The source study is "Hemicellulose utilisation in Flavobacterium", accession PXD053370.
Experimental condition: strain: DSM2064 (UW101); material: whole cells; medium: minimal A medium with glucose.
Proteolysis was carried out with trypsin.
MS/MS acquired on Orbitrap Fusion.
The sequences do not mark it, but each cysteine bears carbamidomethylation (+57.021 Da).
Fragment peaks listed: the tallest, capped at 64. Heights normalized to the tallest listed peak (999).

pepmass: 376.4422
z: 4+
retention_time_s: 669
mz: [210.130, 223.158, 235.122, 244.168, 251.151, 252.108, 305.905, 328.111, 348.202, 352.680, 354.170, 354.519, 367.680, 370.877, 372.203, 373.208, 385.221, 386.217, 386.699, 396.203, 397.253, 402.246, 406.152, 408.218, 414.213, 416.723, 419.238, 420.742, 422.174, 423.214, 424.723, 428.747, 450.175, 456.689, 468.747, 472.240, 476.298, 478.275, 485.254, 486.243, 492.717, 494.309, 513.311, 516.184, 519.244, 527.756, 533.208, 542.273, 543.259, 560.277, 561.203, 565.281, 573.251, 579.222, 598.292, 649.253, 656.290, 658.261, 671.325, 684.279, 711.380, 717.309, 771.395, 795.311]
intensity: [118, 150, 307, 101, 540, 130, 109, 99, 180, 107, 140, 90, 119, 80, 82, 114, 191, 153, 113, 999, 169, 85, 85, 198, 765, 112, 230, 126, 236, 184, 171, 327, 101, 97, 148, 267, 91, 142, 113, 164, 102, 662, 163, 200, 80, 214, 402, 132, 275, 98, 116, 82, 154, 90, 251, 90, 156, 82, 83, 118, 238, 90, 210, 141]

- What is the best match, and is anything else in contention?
  HLYEQSNHPHIK - firm, 99%

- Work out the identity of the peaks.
  y3 at 397.253 | y4 at 494.309 | y6^2 at 373.208 | y7^2 at 416.723 | b2 at 251.151 | b3 at 414.213 | b4 at 543.259 | b5 at 671.325 | y4-H2O at 476.298 | y7-NH3^2 at 408.218 | y8-NH3^2 at 472.240 | b3-H2O at 396.203 | a2 at 223.158 | a3 at 386.217 | int(PHI) at 348.202

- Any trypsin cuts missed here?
  None.

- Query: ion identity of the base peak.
  The annotation at m/z 396.203 is b3-H2O, which stands for the first 3 residues (HLY), charge 1+ after loss of water.